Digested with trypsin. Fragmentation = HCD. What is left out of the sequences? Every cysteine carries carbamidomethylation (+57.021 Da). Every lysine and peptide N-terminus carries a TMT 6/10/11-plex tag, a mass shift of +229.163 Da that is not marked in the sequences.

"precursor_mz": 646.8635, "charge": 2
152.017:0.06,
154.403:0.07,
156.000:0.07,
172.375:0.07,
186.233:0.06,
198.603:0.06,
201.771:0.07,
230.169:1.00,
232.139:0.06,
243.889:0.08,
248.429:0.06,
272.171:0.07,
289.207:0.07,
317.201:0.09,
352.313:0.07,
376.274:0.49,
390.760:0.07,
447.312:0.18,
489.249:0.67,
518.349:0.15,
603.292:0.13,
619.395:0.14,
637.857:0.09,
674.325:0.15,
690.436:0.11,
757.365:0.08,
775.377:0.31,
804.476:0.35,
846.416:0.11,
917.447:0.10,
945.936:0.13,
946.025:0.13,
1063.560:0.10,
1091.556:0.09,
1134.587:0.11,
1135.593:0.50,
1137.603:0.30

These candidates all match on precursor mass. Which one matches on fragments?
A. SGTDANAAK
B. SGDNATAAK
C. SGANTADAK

B, SGDNATAAK. Matched b and y ion counts: 7 for A, 13 for B and 5 for C.

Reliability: confident
Peak identities: {"376.274": "y(1)", "447.312": "y(2)", "518.349": "y(3)", "619.395": "y(4)", "690.436": "y(5)", "804.476": "y(6)", "317.201": "b(1)", "489.249": "b(3)", "603.292": "b(4)", "674.325": "b(5)", "775.377": "b(6)", "846.416": "b(7)", "917.447": "b(8)", "757.365": "b(6)-H2O", "289.207": "a(1)", "637.857": "precursor-H2O^2", "230.169": "whole tag"}